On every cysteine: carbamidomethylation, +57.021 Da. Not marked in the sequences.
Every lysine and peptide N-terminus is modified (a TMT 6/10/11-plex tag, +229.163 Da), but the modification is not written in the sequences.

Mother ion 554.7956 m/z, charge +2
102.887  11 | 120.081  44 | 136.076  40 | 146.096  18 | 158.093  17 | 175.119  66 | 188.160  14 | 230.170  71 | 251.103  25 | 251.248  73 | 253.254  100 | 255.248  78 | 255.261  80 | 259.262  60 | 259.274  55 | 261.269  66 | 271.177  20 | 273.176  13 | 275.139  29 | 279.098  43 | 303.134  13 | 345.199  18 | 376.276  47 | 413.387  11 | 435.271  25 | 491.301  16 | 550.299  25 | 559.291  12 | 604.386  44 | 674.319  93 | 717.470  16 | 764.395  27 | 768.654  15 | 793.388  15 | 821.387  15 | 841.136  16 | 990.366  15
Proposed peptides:
- DVDDFLR [0.98]
Elemental formula: C46[13C]4H78N11[15N]O16 | Explained intensity: 33% | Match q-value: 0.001 | Protein: YTH domain-containing protein 1 (MGAL_10B021696, A0A8B6BS58) | Location: 621-627 | Order taken from the database: V2-D3
Annotated peaks:
ion	m/z
Imm-F	120.081
y1-NH3	158.093
y1	175.119
intact tag	230.170
y2-NH3	271.177
b1	345.199
y3	435.271
y4	550.299
b3	559.291
b4	674.319
y6	764.395
a5	793.388
b5	821.387

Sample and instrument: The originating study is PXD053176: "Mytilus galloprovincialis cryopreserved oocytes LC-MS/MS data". Species sampled: Mytilus galloprovincialis. Conditions of this sample: material: oocytes; multiplexed conditions: seawater control, DMSO 1.5 M, ethylene glycol 1.5 M, each cryoprotectant with flash freezing or monitored slow freezing; fraction: 2. Cleavage enzyme: trypsin. The instrument in this experiment was LTQ Orbitrap Elite.